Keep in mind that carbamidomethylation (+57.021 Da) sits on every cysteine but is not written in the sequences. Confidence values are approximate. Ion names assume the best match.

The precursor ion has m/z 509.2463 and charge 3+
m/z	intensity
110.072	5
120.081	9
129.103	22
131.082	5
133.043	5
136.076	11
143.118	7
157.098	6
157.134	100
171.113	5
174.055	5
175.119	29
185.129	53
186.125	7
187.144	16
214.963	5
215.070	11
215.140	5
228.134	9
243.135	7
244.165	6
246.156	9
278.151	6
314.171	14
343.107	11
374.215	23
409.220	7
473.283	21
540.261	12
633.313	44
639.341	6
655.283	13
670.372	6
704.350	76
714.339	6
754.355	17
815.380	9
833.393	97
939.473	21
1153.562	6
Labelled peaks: y1 +R (175.119), y3 +AY (409.220), y4 +M (540.261), y5 +D (655.283), y6 +V (754.355), y8 +GK (939.473), y10 +DV (1153.562), b2 +VG (157.098), a2 (129.103), imm(Y) (136.076)
Call: VGTDDVGKVDMAYR
Probability: 0.99
Modifications: none | Calculated monoisotopic mass: 1524.7242 Da | Error: -4.7 ppm | Bond coverage: 8 of 13 | Protein's organism: Brachypodium distachyon | Observed mass: 1524.717 Da

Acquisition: The sample was sourced from Brachypodium distachyon. Sample conditions: material: leaf; health: healthy; extract: co-immunoprecipitation eluate, in-gel trypsin digest. Peptides were produced with trypsin as the protease. Data acquired on Q Exactive HF. Fragment m/z values are singly charged equivalents where a charge could be assigned, and as recorded otherwise.